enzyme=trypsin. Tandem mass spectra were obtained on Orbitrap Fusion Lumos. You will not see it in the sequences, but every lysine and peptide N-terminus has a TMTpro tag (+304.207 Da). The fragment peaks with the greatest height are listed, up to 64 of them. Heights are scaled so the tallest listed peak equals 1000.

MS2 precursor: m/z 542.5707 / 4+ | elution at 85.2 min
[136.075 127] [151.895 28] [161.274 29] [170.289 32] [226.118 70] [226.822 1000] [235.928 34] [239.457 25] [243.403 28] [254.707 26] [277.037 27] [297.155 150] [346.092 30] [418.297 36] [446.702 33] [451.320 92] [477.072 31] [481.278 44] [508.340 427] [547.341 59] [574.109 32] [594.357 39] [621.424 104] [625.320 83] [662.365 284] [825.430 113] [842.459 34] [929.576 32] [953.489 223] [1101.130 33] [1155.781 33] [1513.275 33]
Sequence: IEDYQPQALAILGK
Match probability: 99%
Chemical formula: C87[13C]14H165N19[15N]4O28
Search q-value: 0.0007
Measured neutral mass: 2166.254 Da
Order not shown by the fragments: P6-I11
Labelled peaks: [(136.075, "imm. Y"), (226.118, "int QP"), (297.155, "int PQA"), (418.297, "b1"), (451.320, "y1"), (481.278, "int PQALA"), (508.340, "y2"), (547.341, "b2"), (594.357, "int PQALAI"), (621.424, "y3"), (662.365, "b3"), (825.430, "b4"), (953.489, "b5")]